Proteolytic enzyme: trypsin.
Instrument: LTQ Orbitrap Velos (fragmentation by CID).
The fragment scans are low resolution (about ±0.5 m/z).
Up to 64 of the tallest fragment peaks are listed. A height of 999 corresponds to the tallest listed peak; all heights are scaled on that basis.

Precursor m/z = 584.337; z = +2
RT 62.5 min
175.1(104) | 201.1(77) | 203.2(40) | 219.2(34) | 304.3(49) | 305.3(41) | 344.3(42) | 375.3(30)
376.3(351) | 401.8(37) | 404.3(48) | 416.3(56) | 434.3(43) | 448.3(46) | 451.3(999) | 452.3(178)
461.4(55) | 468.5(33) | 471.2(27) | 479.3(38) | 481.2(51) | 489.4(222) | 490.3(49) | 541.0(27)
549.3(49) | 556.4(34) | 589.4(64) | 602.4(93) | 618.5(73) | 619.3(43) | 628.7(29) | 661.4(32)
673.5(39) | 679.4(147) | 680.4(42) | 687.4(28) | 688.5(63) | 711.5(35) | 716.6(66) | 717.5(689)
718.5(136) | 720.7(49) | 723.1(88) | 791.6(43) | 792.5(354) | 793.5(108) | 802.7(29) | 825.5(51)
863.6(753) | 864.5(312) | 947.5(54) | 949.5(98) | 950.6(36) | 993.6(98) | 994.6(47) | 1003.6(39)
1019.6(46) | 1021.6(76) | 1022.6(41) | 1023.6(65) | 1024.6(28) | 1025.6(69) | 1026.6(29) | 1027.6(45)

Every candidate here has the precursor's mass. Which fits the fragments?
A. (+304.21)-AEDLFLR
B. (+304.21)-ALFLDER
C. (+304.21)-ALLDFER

C, (+304.21)-ALLDFER. Matching b and y ions: 4 for A, 8 for B and 11 for C.

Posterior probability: 0.98
Assignments:
| m/z | ion |
|---|---|
| 451.3 | y3 |
| 717.5 | b4 |
| 792.5 | y6 |
| 376.3 | b1 |
| 489.4 | b2 |
| 452.3 | y3 13C |
| 679.4 | y5 |
| 718.5 | b4 13C |
| 793.5 | y6 13C |
| 175.1 | y1 |
| 993.6 | b6 |
| 602.4 | b3 |
| 461.4 | a2 |
| 549.3 | y4-NH3 |
| 304.3 | y2 |
| 490.3 | b2 13C |
| 994.6 | b6 13C |
| 434.3 | y3-NH3 |
| 680.4 | y5 13C |
| 661.4 | y5-H2O |